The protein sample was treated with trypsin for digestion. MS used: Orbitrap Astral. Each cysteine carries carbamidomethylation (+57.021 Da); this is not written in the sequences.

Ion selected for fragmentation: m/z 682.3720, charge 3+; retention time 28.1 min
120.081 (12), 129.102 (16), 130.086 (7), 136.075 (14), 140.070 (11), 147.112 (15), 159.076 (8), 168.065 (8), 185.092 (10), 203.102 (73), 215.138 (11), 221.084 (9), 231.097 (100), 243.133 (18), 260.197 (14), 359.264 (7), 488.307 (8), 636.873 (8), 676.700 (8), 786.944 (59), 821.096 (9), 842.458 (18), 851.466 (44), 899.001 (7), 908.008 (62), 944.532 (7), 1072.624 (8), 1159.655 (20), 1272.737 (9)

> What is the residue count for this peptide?
It has 19 residues.

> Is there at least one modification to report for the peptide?
The answer is no.

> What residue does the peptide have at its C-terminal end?
Lysine [K].

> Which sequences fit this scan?
* TEIEGSGVLSKEDIVEVLK	very strong

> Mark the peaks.
129.102 y(1)-H2O
130.086 y(1)-NH3
147.112 y(1)
203.102 a(2)
215.138 internal EI-CO
231.097 b(2)
243.133 internal EI
260.197 y(2)
359.264 y(3)
488.307 y(4)
636.873 y(11) 2+
676.700 parent-NH3 3+
786.944 y(15) 2+
842.458 y(16)-H2O 2+
851.466 y(16) 2+
899.001 y(17)-H2O 2+
908.008 y(17) 2+
944.532 y(8)
1072.624 y(9)
1159.655 y(10)
1272.737 y(11)

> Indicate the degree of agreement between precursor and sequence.
The error is +0.1 ppm, given a calculated m/z of 682.3719.